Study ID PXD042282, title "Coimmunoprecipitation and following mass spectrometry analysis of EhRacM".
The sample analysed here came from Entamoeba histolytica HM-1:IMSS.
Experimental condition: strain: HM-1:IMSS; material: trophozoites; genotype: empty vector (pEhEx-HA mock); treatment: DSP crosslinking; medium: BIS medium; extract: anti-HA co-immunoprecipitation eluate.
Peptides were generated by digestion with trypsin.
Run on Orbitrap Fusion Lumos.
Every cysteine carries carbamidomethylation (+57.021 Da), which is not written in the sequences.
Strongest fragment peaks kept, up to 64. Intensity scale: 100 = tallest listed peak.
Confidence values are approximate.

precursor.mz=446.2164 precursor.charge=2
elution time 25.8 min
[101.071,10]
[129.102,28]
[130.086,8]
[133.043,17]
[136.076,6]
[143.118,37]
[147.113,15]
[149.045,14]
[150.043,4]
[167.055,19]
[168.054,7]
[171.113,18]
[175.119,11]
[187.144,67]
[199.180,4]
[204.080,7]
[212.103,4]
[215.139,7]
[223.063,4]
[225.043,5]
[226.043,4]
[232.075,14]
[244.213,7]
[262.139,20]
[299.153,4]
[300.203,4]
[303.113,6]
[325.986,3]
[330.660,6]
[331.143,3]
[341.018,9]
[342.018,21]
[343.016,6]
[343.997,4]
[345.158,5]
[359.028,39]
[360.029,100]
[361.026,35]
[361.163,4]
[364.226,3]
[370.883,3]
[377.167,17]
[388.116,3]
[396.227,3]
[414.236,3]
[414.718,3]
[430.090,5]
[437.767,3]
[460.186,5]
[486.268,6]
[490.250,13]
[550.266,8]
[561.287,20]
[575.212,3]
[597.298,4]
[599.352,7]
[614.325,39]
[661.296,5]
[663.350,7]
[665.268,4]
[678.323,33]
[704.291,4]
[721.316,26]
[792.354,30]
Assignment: VACALDDK, 99%
Mods: only the fixed ones
Calculated mass: 890.4168 Da
Mass error: +1.7 ppm
Matched intensity: 33%
Bond coverage: 7 of 7
Protein match: Sec 13 protein, putative (EHI_001050, A0A8U0WPV8)
Position in protein: 10-17
Observed mass: 890.418 Da
Order taken from the database: none
Fragment assignments: y_1 = 147.113, y_2 = 262.139, y_3 = 377.167, y_4 = 490.250, y_5 = 561.287, y_6 = 721.316, y_6^2+ = 361.163, y_7 = 792.354, b_2 = 171.113, b_3 = 331.143, y_1-H2O = 129.102, y_1-NH3 = 130.086, y_6-NH3 = 704.291, a_2 = 143.118, internal ACA = 303.113, internal CAL = 345.158, internal CALD = 460.186, imm. C(cam) = 133.043